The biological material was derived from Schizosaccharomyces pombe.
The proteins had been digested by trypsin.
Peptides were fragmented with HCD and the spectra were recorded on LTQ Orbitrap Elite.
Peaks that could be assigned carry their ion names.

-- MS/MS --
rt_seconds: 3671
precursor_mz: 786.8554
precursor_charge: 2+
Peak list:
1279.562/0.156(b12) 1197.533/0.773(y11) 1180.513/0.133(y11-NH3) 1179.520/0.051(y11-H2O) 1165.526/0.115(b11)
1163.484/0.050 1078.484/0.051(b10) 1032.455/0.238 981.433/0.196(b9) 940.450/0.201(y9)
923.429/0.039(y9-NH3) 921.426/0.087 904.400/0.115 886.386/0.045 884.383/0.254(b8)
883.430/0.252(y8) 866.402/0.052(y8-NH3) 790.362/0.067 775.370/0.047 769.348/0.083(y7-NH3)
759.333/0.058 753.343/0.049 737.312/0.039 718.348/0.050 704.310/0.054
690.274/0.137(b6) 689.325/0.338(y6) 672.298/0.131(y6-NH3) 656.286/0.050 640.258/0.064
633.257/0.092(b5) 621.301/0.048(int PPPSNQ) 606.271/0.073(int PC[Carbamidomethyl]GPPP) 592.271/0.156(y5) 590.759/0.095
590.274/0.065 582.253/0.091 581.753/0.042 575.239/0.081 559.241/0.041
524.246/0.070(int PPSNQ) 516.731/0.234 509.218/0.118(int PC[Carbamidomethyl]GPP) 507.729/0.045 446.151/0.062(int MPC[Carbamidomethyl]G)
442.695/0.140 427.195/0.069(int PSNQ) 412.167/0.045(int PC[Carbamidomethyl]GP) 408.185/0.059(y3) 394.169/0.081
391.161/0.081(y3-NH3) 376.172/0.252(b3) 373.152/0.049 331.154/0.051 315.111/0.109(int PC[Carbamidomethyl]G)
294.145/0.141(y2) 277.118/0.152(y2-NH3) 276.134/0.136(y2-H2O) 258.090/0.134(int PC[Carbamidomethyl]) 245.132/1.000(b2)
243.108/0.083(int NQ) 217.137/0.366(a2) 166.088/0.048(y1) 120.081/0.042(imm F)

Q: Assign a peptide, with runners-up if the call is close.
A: MIMPC[Carbamidomethyl]GPPPPSNQF (confident, 99%)